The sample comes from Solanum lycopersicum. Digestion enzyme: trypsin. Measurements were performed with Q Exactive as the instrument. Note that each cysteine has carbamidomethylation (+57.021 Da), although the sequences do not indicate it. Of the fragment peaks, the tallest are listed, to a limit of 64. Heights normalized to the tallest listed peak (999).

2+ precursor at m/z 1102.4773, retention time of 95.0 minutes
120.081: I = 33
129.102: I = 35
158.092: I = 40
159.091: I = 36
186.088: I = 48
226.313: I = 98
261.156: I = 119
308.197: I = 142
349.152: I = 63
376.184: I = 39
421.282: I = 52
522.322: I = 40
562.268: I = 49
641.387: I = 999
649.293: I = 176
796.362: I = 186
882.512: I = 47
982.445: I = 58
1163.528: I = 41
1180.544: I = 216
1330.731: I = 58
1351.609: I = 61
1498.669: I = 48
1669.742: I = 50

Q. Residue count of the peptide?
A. Number of residues: 19.

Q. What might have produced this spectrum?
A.
- NADSFGNFGNPTWFSWDNK (confidence 0.99)

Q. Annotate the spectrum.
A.
* 261.156 = y2
* 376.184 = y3
* 562.268 = y4
* 649.293 = y5
* 796.362 = y6
* 982.445 = y7
* 1180.544 = y9
* 1351.609 = y11
* 1498.669 = y12
* 1669.742 = y14
* 186.088 = b2
* 129.102 = y1-H2O
* 1163.528 = y9-NH3
* 158.092 = a2
* 120.081 = Imm-F
* 159.091 = Imm-W

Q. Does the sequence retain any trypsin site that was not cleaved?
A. It has none.